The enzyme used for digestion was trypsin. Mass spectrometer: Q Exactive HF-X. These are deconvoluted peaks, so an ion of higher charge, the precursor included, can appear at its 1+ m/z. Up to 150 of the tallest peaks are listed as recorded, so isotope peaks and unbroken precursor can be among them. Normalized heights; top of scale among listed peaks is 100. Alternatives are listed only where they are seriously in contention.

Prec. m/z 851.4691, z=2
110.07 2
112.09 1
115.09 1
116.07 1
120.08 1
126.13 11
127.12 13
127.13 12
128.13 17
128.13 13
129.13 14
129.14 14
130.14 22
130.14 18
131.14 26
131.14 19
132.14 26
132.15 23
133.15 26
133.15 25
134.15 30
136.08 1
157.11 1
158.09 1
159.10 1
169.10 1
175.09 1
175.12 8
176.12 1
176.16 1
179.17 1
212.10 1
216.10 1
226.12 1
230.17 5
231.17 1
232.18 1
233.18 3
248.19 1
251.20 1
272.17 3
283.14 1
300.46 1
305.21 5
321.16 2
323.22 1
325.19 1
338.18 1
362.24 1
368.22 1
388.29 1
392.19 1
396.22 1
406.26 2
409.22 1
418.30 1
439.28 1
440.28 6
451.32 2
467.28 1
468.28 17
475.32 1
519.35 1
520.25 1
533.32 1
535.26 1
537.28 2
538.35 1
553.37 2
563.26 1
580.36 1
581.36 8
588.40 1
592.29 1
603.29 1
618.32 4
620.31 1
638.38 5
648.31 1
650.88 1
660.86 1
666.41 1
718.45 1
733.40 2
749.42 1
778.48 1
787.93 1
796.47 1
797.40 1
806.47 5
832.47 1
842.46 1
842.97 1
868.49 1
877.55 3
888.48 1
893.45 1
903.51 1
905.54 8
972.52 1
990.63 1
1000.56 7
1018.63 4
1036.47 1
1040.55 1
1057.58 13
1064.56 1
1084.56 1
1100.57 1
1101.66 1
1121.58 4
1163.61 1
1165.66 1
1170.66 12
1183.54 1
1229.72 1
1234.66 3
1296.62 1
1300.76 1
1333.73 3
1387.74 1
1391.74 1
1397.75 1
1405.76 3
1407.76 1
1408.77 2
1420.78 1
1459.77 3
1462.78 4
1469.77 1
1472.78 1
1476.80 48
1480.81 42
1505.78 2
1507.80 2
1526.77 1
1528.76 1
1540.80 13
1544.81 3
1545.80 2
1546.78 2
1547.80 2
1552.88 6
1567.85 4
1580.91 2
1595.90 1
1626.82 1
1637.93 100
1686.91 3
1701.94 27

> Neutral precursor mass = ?
By the relation M = (m/z − 1.00728) × 2, M is 1700.924 Da.

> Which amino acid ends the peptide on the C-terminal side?
Arginine, i.e. R.

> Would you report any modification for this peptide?
Yes. The peptide carries the following: a TMTpro tag on the N-terminus and oxidation on M8.

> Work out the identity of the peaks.
ion	m/z
y1 +R	175.12
y2 +Y	338.18
y3 +A	409.22
y4 +Q	537.28
y6 +LM[Oxidation]	797.40
y9 +PAV	1064.56
y10 +G	1121.58
y11 +L	1234.66
b1 +[TMTpro]-Y	468.28
b2 +L	581.36
b3 +G	638.38
b5 +PA	806.47
b6 +V	905.54
b7 +L	1018.63
b8 +M[Oxidation]	1165.66
y1-H2O	157.11
y1-NH3	158.09
y2-NH3	321.16
y3-NH3	392.19
y4-NH3	520.25
y5-CH4SO	620.31
y6-CH4SO	733.40
y7-CH4SO	832.47
y8-CH4SO	903.51
y9-CH4SO	1000.56
y10-CH4SO	1057.58
y11-CH4SO	1170.66
b8-CH4SO	1101.66
b9-CH4SO	1229.72
b10-CH4SO	1300.76
a1	440.28
a2	553.37
a5	778.48
a6	877.55
a7	990.63
precursor-H2O(2+)	842.46
precursor	1701.94
immonium R-NH3	112.09
immonium Y	136.08
whole tag	305.21
reporter ion	126.13
reporter ion	127.12
reporter ion	127.13
reporter ion	128.13
reporter ion	128.13
reporter ion	129.13
reporter ion	129.14
reporter ion	130.14
reporter ion	130.14
reporter ion	131.14
reporter ion	131.14
reporter ion	132.14
reporter ion	132.15
reporter ion	133.15
reporter ion	133.15
reporter ion	134.15
y1 13C	176.12
precursor-H2O(2+) 13C	842.97

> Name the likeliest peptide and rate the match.
[TMTpro]-YLGPAVLM[Oxidation]QAYR
Probability: 0.99